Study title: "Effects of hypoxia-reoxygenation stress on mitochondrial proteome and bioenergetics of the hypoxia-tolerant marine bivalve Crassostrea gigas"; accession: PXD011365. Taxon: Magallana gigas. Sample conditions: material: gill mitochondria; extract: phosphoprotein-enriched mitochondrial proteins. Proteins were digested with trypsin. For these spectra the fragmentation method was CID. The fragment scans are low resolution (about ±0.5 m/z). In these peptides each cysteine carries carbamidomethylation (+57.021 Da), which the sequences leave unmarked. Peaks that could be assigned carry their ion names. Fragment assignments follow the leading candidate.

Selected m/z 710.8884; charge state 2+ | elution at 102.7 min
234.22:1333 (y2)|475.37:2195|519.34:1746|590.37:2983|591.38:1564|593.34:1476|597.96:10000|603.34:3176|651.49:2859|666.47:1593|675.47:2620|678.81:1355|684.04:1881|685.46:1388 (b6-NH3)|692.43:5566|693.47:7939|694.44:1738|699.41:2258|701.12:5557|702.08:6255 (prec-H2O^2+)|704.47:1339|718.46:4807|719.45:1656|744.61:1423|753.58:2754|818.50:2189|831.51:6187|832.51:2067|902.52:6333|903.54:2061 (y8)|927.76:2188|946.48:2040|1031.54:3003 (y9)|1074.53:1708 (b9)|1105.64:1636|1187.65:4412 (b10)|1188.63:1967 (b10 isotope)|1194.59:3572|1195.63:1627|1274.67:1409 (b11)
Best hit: YLIQAIQEDISK [99%]
Mods: none; Formula: C64H105N15O21; Share of listed intensity explained: 20%; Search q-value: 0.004; Observed mass: 1419.762 Da; Cleavage: one end was not made by the enzyme